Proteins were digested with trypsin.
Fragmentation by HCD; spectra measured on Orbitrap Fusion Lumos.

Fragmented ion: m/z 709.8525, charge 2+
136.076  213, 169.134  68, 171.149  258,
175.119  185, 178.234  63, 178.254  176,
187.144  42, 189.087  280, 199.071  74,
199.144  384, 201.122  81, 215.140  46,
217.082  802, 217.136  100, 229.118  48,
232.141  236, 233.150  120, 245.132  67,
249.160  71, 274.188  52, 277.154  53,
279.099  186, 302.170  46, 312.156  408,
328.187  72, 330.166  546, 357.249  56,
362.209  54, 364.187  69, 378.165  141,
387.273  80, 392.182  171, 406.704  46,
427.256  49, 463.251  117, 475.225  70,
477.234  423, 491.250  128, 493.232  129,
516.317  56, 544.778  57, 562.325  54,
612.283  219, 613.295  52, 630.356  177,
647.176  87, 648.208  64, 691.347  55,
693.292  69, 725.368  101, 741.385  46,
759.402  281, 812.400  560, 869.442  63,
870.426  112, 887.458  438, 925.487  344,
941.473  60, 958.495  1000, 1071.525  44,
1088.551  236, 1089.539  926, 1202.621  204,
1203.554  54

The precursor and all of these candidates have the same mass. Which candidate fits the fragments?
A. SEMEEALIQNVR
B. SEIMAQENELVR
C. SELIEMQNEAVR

SEIMAQENELVR, choice B. Ion matches (b and y): 4 for A, 12 for B and 6 for C.

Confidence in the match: very strong
What each peak is: 958.495 is y8 | 1089.539 is y9 | 217.082 is b2 | 330.166 is b3 | 887.458 is y7 | 312.156 is b3-H2O | 759.402 is y6 | 189.087 is a2 | 1202.621 is y10 | 175.119 is y1 | 630.356 is y5 | 870.426 is y7-NH3 | 217.136 is int(IM-CO) | 387.273 is y3 | 199.071 is b2-H2O | 245.132 is int(IM) | 869.442 is y7-H2O | 941.473 is y8-NH3 | 516.317 is y4 | 274.188 is y2 | 302.170 is a3 | 741.385 is y6-H2O | 1071.525 is y9-H2O
Probable co-eluting peptide: DTLYISLHQDGR, 2+, precursor 709.36. Ions: 232.141 is y2 | 475.225 is y4 | 493.232 is b4 | 612.283 is y5 | 725.368 is y6 | 812.400 is y7 | 925.487 is y8 | 1088.551 is y9